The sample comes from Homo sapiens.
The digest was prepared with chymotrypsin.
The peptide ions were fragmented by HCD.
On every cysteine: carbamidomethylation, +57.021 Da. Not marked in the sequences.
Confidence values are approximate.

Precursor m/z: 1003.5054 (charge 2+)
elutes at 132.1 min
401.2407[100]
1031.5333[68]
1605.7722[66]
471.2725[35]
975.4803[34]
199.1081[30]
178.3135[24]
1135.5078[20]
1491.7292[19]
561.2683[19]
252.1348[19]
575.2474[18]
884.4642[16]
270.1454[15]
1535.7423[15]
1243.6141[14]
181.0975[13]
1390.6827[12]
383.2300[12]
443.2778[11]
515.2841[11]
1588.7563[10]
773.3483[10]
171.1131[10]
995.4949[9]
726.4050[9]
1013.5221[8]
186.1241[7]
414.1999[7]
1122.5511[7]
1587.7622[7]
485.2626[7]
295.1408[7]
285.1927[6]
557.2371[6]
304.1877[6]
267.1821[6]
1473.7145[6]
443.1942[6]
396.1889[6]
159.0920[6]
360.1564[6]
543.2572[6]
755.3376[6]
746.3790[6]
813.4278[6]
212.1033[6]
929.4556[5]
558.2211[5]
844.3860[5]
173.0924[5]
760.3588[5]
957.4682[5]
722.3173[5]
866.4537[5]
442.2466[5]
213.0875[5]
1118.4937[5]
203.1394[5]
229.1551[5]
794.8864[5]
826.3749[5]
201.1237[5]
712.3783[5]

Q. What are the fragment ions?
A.
- 203.14: y2 +AL
- 304.19: y3 +T
- 401.24: y4 +P
- 515.28: y5 +N
- 975.48: y9
- 1122.55: y10 +F
- 1535.74: y15
- 186.12: b2 +GK
- 285.19: b3 +V
- 471.27: b4 +W
- 712.38: b7 +PGS
- 813.43: b8 +T
- 884.46: b9 +A
- 1031.53: b10 +F
- 1243.61: b12 +PD
- 1390.68: b13 +F
- 1491.73: b14 +T
- 1605.77: b15 +N
- 383.23: y4-H2O
- 957.47: y9-H2O
- 267.18: b3-H2O
- 866.45: b9-H2O
- 1013.52: b10-H2O
- 1473.71: b14-H2O
- 1587.76: b15-H2O
- 1588.76: b15-NH3
- 443.28: a4
- 171.11: int PT-CO
- 173.09: int TA
- 181.10: int PT-H2O
- 199.11: int PT
- 212.10: int NP
- 213.09: int PD
- 252.13: int PTA-H2O
- 270.15: int PTA
- 360.16: int FPD
- 414.20: int TNPT
- 561.27: int PGSTAF
- 575.25: int PDFTN
- 159.09: imm(W)

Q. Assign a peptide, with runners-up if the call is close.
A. GKVWPGSTAFPDFTNPTAL - very strong

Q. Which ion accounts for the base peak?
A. What appears at m/z 401.2407 is y4, namely the last 4 residues (PTAL), charge 1+.

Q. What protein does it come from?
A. Lysosomal alpha-glucosidase (GAA, P10253), residues 478 to 496.

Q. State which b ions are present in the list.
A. b2, b3, b4, b7, b8, b9, b10, b12, b13, b14 and b15.

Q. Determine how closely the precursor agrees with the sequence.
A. The m/z calculates to 1003.5045, so the error is +0.9 ppm.